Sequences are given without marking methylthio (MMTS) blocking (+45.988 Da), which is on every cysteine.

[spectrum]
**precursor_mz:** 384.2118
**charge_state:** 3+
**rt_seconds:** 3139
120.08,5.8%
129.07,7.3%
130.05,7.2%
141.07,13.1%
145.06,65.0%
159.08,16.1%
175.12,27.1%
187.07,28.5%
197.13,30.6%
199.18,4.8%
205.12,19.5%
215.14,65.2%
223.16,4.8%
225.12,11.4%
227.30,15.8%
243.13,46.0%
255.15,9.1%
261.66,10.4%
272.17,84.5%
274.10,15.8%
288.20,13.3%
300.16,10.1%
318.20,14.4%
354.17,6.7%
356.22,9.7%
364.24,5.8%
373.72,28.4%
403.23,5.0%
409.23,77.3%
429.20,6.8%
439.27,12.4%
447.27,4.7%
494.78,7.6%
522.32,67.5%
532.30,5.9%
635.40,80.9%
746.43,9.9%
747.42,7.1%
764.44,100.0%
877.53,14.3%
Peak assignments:
175.12,y1
272.17,y2
409.23,y3
205.12,y3^2+
522.32,y4
261.66,y4^2+
635.40,y5
318.20,y5^2+
764.44,y6
877.53,y7
439.27,y7^2+
532.30,y9^2+
145.06,b2
274.10,b3
255.15,y2-17
746.43,y6-18
747.42,y6-17
373.72,y6-18^2+
494.78,y8-18^2+
159.08,int GE-28
187.07,int GE
215.14,int EI-28
225.12,int EI-18
243.13,int EI
300.16,int GEI
356.22,int IEL
364.24,int LLH
429.20,int GEIE
Possible peptides:
* SGEIELLHPR (confidence 99%)
Modifications: none
Molecular formula: C50H83N15O16
Theoretical neutral mass: 1149.6142 Da
Share of listed intensity explained: 88%
Neutral mass: 1149.614 Da

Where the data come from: The sample was sourced from Arabidopsis thaliana. Sample details: strain: Col-0; material: seedlings, 7-day-old; extract: streptavidin pull-down of biotinylated proteins, on-bead trypsin digest. The digest was prepared with trypsin. The instrument was Orbitrap Exploris 480, and the fragmentation method was HCD.